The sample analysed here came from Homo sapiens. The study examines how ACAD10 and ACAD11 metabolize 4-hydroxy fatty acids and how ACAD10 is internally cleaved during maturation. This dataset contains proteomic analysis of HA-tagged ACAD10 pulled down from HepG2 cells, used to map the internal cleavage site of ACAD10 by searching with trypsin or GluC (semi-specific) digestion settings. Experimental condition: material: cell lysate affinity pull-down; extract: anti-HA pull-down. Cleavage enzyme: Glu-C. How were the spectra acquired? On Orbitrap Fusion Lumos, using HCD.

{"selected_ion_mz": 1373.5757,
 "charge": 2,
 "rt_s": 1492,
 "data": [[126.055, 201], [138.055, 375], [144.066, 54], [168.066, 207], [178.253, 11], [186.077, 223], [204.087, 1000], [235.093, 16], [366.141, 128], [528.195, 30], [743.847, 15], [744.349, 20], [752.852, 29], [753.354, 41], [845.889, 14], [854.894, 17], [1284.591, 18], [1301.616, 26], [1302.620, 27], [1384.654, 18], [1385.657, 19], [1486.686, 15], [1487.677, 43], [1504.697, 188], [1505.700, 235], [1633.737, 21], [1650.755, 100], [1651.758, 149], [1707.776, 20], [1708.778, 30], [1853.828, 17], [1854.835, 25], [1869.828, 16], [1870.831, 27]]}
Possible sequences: not identified